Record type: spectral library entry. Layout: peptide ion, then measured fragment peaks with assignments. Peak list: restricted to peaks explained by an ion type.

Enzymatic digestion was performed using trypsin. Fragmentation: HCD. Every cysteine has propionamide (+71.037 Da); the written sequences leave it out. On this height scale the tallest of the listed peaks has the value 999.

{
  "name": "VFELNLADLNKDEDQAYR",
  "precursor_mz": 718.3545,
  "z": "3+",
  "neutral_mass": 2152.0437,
  "peak_mz": [175.119,200.139,215.139,219.149,228.134,243.135,247.144,249.123,277.118,300.154,339.164,341.217,357.177,376.186,414.195,537.277,626.303,652.299,775.872,781.345,832.895,889.437,896.372,944.958,953.961,1024.466,1027.495,1138.512,1251.597,1366.623,1437.655],
  "rel": [199,123,105,999,248,63,450,147,239,59,167,62,152,194,57,307,65,87,115,188,204,228,335,79,264,169,103,248,152,233,215],
  "ann": ["y1","internal LN-28","internal EL-28","a2","internal LN","internal EL","b2","internal FE-28","internal FE","internal LAD","internal ELN-18","internal LNL","internal ELN","b3","internal NLAD","y4","y10(2+)","y5","y13(2+)","y6","y14(2+)","y15(2+)","y7","y16-18(2+)","y16(2+)","y8","y17(2+)","y9","y10","y11","y12"]
}
How sure: secure

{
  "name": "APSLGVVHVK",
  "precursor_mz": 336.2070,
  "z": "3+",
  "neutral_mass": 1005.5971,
  "peak_mz": [70.066,72.081,74.060,84.081,86.097,110.072,129.102,130.086,141.102,147.113,157.097,169.097,173.128,185.092,201.123,237.135,383.238,393.224,482.307,638.397],
  "rel": [999,434,66,215,767,116,185,101,148,134,71,69,494,81,131,144,82,66,84,225],
  "ann": ["imm(P)","imm(V)","y1(2+)","imm(K-17)","imm(L/I)","imm(H)","y1-18","y1-17","a2","y1","internal GV","b2","internal SL-28","internal PS","internal SL","internal VH","y3","internal GVVH","y4","y6"]
}
How sure: secure